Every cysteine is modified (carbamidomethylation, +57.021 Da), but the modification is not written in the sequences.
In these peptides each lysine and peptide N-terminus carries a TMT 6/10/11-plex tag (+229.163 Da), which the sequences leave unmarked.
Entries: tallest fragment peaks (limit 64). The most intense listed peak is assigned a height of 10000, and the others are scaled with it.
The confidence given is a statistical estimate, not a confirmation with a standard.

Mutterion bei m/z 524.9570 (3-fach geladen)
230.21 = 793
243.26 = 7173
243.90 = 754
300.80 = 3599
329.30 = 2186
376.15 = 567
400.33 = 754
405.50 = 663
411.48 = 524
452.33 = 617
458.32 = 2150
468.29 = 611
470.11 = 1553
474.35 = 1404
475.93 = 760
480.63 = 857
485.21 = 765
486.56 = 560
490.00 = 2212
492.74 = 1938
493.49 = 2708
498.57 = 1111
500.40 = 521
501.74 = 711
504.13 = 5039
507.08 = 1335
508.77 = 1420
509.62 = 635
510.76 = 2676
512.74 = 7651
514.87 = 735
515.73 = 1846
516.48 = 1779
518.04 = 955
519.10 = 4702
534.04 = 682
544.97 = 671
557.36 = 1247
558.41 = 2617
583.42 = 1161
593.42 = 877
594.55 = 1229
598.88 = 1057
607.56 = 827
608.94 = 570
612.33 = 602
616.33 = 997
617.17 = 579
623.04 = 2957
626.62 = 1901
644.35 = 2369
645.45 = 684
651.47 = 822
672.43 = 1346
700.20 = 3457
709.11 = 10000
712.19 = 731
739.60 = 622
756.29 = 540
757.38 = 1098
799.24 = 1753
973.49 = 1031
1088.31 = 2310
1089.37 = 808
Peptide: VEVSLSEDRGPR
Conf.: secure, 99%
Formula: C63[13C]4H114N19[15N]O23 | Calculated monoisotopic mass: 1571.8470 Da | Explained intensity: 38% | Bonds covered: 8 of 11 | From protein: Extracellular matrix organizing protein FRAS1 (FRAS1, Q86XX4) | Protein positions: 1701-1712 | Neutral mass: 1571.849 Da
Assignments: 485.21 y4 | 243.26 y4²⁺ | 300.80 y5²⁺ | 508.77 y9²⁺ | 558.41 y10²⁺ | 458.32 b2 | 557.36 b3 | 644.35 b4 | 757.38 b5 | 973.49 b7 | 544.97 b8²⁺ | 651.47 b10²⁺ | 700.20 b11²⁺ | 468.29 y4-NH3 | 583.42 y5-NH3 | 739.60 b5-H2O | 329.30 y3 or b1 | 623.04 y11²⁺ or b9²⁺ | 519.10 prec-H2O³⁺ | 645.45 b4+i

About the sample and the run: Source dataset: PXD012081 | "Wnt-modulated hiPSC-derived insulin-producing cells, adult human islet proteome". This sample is of Homo sapiens origin. Sample details: run type: fraction series; material: hiPSC-derived pancreatic endocrine cells and adult pancreatic islets (mixed in TMT pool); extract: basic pH reversed-phase peptide fraction. Protease: trypsin. The spectra come from Orbitrap Fusion, and fragmentation was by CID. Fragment m/z values are accurate only to about 0.5.